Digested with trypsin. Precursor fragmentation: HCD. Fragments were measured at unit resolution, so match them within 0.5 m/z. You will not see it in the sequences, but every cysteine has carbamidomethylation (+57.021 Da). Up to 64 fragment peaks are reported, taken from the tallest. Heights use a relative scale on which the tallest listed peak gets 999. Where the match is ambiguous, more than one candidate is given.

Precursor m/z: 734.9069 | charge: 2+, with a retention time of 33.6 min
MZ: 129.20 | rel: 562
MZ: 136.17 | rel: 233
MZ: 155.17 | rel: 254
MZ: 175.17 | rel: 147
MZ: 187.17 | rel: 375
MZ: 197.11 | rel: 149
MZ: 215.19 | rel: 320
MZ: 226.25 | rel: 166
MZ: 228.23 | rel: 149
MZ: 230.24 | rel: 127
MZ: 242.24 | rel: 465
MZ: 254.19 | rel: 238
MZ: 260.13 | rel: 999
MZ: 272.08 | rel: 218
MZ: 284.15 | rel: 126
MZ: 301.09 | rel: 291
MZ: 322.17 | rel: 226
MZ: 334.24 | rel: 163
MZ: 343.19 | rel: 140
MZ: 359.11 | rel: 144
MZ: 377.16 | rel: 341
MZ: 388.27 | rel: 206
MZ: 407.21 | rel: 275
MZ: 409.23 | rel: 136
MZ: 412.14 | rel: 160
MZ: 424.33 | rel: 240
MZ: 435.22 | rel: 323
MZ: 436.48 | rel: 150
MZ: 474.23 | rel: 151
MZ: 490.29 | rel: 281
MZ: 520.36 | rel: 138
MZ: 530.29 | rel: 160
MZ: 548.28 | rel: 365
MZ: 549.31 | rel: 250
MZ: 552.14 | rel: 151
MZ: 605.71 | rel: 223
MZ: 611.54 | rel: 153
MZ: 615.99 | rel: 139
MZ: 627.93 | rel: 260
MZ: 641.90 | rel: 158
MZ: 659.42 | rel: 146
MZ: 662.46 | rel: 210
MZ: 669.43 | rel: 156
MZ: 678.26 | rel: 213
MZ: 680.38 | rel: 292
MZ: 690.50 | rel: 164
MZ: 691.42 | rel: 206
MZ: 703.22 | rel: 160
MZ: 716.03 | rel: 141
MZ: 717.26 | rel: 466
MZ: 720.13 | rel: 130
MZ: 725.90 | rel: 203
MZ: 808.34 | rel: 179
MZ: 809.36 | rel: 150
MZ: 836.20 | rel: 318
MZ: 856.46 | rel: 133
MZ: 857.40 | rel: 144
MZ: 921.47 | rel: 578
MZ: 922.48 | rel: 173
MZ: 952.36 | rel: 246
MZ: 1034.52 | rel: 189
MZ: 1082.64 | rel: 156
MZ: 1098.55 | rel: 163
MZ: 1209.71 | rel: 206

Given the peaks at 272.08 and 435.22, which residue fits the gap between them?
The gap amounts to 163.14; the matching residue is tyrosine (Y) at residue mass 163.06.

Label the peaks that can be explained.
260.13 is y_3; 388.27 is y_4; 680.38 is y_6; 808.34 is y_7; 921.47 is y_8; 1034.52 is y_9; 627.93 is y_11²⁺; 215.19 is b_2; 272.08 is b_3; 435.22 is b_4; 548.28 is b_5; 1209.71 is b_10; 197.11 is b_2-H2O; 254.19 is b_3-H2O; 530.29 is b_5-H2O; 187.17 is a_2; 407.21 is a_4; 520.36 is a_5; 725.90 is prec-H2O²⁺; 136.17 is imm Y; 922.48 is y_8+i

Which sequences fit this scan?
ITGYIIKYEKPGS (near certain, 99%)

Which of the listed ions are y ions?
y3, y4, y6, y7, y8, y9 and y11.

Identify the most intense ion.
mz=260.13; ion=y_3; description=the last 3 residues (PGS), charge 1+